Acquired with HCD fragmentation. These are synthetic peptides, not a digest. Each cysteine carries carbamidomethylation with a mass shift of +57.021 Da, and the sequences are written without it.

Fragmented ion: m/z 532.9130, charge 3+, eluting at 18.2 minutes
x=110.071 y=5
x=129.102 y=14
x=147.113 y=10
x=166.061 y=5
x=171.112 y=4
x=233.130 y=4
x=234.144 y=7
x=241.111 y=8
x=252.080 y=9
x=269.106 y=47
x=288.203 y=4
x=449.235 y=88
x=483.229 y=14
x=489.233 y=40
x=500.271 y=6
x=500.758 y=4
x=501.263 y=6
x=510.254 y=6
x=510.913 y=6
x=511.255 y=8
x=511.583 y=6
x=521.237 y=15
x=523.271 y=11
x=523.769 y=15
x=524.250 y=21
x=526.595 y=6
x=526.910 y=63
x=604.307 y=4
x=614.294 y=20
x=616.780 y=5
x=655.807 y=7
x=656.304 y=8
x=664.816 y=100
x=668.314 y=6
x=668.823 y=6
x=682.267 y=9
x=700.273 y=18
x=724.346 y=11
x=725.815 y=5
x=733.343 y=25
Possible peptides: {"MHTSQDFRQTMSK": 0.99}
PTMs: none | Monoisotopic mass: 1595.7184 Da | Precursor mass error: -0.8 ppm | Share of listed intensity explained: 74% | Order not shown by the fragments: S4-D6, F7-T10
Annotation: y_1 (147.113), y_2 (234.144), y_7(2+) (449.235), y_10(2+) (614.294), y_11(2+) (664.816), y_12(2+) (733.343), y_12(3+) (489.233), b_2 (269.106), b_6 (700.273), b_10(2+) (616.780), b_12(2+) (725.815), y_1-H2O (129.102), y_11-H2O(2+) (655.807), y_11-NH3(2+) (656.304), y_12-H2O(2+) (724.346), b_6-H2O (682.267), a_2 (241.111), parent-H2O(3+) (526.910), H immonium (110.071)